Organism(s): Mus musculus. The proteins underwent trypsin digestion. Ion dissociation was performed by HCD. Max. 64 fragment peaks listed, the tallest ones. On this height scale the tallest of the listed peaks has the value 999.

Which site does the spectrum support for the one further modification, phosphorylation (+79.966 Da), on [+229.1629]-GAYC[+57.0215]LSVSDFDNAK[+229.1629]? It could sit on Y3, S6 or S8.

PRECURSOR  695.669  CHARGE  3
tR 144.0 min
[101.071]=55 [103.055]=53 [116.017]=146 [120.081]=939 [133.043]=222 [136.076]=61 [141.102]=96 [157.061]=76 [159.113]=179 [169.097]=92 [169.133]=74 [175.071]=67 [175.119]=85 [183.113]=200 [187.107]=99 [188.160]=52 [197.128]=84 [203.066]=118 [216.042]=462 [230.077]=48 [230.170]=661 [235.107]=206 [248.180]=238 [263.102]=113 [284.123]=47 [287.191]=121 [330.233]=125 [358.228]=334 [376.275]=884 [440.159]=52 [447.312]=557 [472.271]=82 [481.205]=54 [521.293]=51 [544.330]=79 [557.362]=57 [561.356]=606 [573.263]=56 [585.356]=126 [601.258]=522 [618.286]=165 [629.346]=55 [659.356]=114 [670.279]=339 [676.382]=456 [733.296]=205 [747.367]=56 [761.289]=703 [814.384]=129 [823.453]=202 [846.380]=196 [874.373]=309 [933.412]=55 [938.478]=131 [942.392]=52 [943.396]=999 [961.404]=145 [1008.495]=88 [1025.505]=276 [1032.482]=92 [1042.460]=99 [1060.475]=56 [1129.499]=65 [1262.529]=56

Checked against b3 at 601.258, b4 at 761.289 and b5 at 874.373: Y3 fits, no fit for S6. A fit to b3 at 601.258, b4 at 761.289 and b5 at 874.373 is obtained with Y3 and not with S8. Site assignment: Y3 ([+229.1629]-GAY[+79.9663]C[+57.0215]LSVSDFDNAK[+229.1629]).

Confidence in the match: 99%
Explained peaks: 120.08 Imm-F; 133.04 Imm-C(cam); 136.08 Imm-Y; 159.11 internal SV-CO; 169.10 internal SV-H2O; 175.07 internal SD-CO; 187.11 internal SV; 203.07 internal SD; 216.04 Imm-Y(ph); 230.08 internal DN; 230.17 whole tag; 235.11 internal DF-CO; 263.10 internal DF; 287.19 b1; 330.23 a2; 358.23 b2; 376.28 y1; 447.31 y2; 544.33 y3-NH3; 561.36 y3; 573.26 a3; 601.26 b3; 659.36 y4-NH3; 676.38 y4; 733.30 a4; 761.29 b4; 823.45 y5; 846.38 a5; 874.37 b5; 933.41 a6; 938.48 y6; 943.40 b6-H2O; 961.40 b6; 1025.51 y7; 1032.48 a7; 1042.46 b7-H2O; 1060.48 b7; 1129.50 b8-H2O; 1262.53 b9